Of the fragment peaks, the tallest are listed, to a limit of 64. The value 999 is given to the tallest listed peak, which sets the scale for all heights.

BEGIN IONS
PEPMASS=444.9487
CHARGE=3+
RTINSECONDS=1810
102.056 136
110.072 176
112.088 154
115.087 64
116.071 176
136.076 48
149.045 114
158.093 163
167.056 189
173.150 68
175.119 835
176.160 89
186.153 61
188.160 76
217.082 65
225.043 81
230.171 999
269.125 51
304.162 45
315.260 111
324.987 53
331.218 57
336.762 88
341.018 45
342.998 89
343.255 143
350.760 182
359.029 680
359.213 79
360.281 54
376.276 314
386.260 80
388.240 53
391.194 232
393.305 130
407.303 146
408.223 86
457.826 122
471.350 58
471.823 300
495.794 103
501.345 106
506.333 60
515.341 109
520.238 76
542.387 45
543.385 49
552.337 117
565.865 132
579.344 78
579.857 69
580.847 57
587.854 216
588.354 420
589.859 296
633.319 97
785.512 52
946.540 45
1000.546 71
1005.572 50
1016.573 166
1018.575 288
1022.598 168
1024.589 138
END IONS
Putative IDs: {"[+229.1629]-LK[+229.1629]LESER": "uncertain, 50%", "[+229.1629]-IK[+229.1629]LESER": "uncertain, 50%"}
The sequence fits with Ile and with Leu.
Precursor neutral mass: 1331.824 Da
Fragment ions for the first candidate: immonium E = 102.056 | immonium R-NH3 = 112.088 | y1-NH3 = 158.093 | y1 = 175.119 | whole tag = 230.171 | y2 = 304.162 | a1 = 315.260 | b1 = 343.255 | b2^2+ = 350.760 | y3 = 391.194 | b3^2+ = 407.303 | b4^2+ = 471.823 | y6^2+ = 495.794 | b5-H2O^2+ = 506.333 | b5^2+ = 515.341 | y4 = 520.238 | b6^2+ = 579.857 | y5 = 633.319

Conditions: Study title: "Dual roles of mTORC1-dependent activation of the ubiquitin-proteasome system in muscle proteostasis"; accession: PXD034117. organism=Mus musculus. The protease used was trypsin. MS/MS acquired on Q Exactive HF.